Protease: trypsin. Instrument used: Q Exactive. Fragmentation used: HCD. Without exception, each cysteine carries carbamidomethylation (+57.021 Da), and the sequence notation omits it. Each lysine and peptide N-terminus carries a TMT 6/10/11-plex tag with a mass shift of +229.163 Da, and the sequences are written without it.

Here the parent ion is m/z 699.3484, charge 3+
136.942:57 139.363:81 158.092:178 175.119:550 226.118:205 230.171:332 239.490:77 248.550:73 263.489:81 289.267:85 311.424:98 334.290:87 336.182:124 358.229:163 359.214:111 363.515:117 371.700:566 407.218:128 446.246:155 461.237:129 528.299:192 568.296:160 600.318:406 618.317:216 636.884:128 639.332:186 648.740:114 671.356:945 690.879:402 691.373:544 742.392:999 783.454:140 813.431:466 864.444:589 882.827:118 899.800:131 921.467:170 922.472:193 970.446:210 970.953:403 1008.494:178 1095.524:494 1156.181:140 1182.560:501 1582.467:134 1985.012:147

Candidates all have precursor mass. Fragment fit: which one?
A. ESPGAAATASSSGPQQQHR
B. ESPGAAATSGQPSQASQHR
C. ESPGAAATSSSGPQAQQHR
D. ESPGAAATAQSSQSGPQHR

C, sequence ESPGAAATSSSGPQAQQHR.

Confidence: 99%
Peak labels:
158.092	y1-NH3
175.119	y1
226.118	internal PQ
230.171	cleaved tag
359.214	b1
446.246	b2
461.237	y8^2
568.296	y4
600.318	b4
639.332	y5
671.356	b5
742.392	b6
813.431	b7
864.444	y7
921.467	y8
922.472	y8 isotope
1008.494	y9
1095.524	y10
1182.560	y11